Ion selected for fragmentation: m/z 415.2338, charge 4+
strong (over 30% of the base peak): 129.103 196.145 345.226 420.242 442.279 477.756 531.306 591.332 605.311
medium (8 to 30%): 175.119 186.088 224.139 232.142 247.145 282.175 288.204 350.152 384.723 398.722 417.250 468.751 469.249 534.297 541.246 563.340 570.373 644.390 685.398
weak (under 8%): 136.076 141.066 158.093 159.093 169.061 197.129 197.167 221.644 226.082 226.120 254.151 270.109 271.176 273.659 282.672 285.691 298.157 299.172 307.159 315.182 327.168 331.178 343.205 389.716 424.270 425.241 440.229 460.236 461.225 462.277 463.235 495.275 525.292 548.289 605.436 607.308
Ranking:
  KWYILDAT(-18.01)DKPLGR (good)
Modifications: dehydration on T8 | Matched intensity: 57% | Bond coverage: 11 of 13 | Observed mass: 1656.906 Da
Peak assignments: y4+ at 442.279 | y9++ at 477.756 | b4+ at 591.332 | y8++ at 420.242 | y3+ at 345.226 | y10++ at 534.297 | y5+ at 570.373 | y7++ at 384.723 | y1+ at 175.119 | y9-H2O++ M+1 at 469.249 | y6+ at 685.398 | a4+ at 563.340 | y9-H2O++ at 468.751 | y2+ at 232.142 | internal WY at 350.152 | y10-H2O++ at 525.292 | b3-H2O+ at 460.236 | internal T(-18.01)DK at 327.168 | imm W at 159.093 | internal DAT(-18.01) at 270.109 | b2-NH3+ at 298.157 | b2++ at 158.093 | y5++ at 285.691 | y6++ at 343.205 | imm Y at 136.076 | b3-NH3+ at 461.225 | b2+ at 315.182 | internal WYI at 463.235 | y4-H2O+ at 424.270 | y4++ at 221.644 | b13+++ at 495.275

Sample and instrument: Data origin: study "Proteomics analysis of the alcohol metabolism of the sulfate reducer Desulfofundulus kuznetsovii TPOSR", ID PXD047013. The specimen is from Desulfofundulus sp. TPOSR. The sample: strain: TPOSR (DSM 110707); genome: GCF_011393055.1; material: cells; treatment: lactate (20 mM) as electron donor; time: mid-exponential phase. The proteins had been digested by trypsin. Fragment spectra were generated by HCD and measured on Orbitrap Exploris 480.